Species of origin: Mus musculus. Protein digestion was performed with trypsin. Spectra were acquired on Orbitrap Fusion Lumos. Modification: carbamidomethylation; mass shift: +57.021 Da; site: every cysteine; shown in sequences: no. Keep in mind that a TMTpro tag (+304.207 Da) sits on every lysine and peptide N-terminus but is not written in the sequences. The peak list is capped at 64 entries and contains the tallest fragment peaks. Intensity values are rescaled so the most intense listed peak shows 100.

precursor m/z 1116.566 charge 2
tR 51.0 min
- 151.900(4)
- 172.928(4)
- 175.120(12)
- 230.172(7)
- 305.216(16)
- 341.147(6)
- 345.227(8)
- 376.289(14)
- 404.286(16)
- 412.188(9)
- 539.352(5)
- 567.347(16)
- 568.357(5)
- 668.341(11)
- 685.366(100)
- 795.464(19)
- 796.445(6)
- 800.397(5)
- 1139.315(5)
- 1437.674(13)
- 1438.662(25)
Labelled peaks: [(175.120, "y1 +R"), (345.227, "y3 +AV"), (685.366, "y6 +PNE"), (800.397, "y7 +D"), (1437.674, "y12"), (404.286, "b1 +V"), (567.347, "b2 +Y"), (795.464, "b4 +ID"), (668.341, "y6-NH3"), (376.289, "a1"), (539.352, "a2"), (341.147, "PNE internal"), (412.188, "FTY internal"), (305.216, "cleaved tag")]
Rank 1: VYIDPFTYEDPNEAVR
Estimated probability: 0.90
Modifications: only the fixed ones
Elemental formula: C96[13C]7H151N21[15N]2O32
Bonds covered: 7 of 15
Measured neutral mass: 2231.117 Da
Order taken from the database: I3-D4, P5-E9, P11-E13, A14-V15